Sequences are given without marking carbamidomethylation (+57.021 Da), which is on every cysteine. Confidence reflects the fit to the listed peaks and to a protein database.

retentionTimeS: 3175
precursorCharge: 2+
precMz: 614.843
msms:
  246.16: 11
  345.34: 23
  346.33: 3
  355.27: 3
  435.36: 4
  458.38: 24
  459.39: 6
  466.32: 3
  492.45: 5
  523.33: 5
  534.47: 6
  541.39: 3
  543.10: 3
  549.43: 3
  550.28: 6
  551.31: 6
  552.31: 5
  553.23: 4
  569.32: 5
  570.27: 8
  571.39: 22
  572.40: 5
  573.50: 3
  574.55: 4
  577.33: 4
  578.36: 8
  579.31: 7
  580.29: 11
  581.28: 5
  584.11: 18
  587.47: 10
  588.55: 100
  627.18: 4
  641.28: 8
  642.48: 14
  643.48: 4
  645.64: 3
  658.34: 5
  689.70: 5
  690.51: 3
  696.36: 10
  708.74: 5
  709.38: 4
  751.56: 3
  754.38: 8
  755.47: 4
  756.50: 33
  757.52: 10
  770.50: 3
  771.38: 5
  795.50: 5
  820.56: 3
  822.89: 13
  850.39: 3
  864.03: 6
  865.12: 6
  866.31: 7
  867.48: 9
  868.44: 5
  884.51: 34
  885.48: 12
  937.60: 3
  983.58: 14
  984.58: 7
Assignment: MNVQNAILGLR - 99%
Modified residues: none
Formula: C52H93N17O15S
Monoisotopic mass: 1227.6758 Da
Cleavages seen: 5 of 10
Species: Pseudomonas putida
Fragment annotation:
246.16	b2
345.34	y3 or b3
458.38	y4
459.39	y4 isotope
569.32	b5-H2O
570.27	b5-NH3
571.39	y5
572.40	y5 isotope
587.47	b5
641.28	b6-NH3
642.48	y6
643.48	y6 isotope
658.34	b6
754.38	b7-NH3
755.47	b7-NH3 isotope
756.50	y7
757.52	y7 isotope
771.38	b7
867.48	b8-NH3 or y8-NH3
884.51	y8 or b8
983.58	y9
984.58	y9 isotope

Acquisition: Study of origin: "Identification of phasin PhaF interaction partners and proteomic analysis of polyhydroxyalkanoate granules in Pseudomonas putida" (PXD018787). The sample material stems from Pseudomonas putida KT2440. Sample conditions: strain: KT2440; material: PHA granules; medium: M63 nitrogen-limited minimal medium with 15 mM sodium octanoate; time: 24 hours; extract: sucrose gradient granule isolation. Proteins were proteolysed with trypsin. Mass spectrometer LTQ Orbitrap Velos, fragmentation CID. Expect fragment mass errors of up to 0.5 m/z.